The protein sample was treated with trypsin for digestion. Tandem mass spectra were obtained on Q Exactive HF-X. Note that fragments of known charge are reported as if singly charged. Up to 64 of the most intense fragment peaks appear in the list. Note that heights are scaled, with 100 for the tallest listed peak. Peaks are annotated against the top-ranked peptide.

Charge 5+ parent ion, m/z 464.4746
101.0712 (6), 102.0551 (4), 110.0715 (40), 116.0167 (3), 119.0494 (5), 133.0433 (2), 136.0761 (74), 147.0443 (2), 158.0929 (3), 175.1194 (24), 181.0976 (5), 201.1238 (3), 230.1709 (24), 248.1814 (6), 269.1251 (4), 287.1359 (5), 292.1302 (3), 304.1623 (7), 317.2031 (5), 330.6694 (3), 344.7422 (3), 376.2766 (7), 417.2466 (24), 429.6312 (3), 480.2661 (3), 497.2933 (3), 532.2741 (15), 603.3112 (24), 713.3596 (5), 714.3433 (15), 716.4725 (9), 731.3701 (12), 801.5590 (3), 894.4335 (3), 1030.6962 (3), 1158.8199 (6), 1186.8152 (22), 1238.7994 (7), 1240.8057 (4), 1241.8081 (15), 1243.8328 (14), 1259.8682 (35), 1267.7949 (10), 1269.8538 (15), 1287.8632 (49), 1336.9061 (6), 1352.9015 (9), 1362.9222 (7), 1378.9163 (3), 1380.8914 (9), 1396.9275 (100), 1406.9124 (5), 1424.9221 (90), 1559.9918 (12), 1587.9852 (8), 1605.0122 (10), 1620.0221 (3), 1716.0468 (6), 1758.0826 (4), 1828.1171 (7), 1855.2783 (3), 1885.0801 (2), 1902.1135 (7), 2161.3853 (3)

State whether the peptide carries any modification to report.
Yes. Present: a TMT 6/10/11-plex tag on the N-terminus, a TMT 6/10/11-plex tag on K1 and a TMT 6/10/11-plex tag on K4.

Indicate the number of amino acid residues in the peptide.
Length: 13 residues.

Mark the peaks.
  101.0712 immonium Q
  102.0551 immonium E
  110.0715 immonium H
  136.0761 immonium Y
  158.0929 y1-NH3
  175.1194 y1
  230.1709 intact tag
  287.1359 y2-NH3
  292.1302 internal-YQ
  304.1623 y2
  417.2466 y3
  532.2741 y4
  603.3112 y5
  713.3596 y6-H2O
  714.3433 y6-NH3
  716.4725 b2
  731.3701 y6
  801.5590 a3
  894.4335 y7
  1158.8199 a4
  1186.8152 b4
  1259.8682 a5
  1269.8538 b5-H2O
  1287.8632 b5
  1396.9275 a6
  1406.9124 b6-H2O
  1424.9221 b6
  1559.9918 a7
  1587.9852 b7
  1716.0468 b8
  1885.0801 b10-NH3
  1902.1135 b10

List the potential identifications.
(tmt)-K(tmt)ELK(tmt)THYQADIER, 0.99

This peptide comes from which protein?
Fatty acid CoA ligase Acsl3 (ACSL3, O95573), residues 703 to 715.

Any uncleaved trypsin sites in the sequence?
2 found, after K1 and K4.

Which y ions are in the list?
y1, y2, y3, y4, y5, y6 and y7.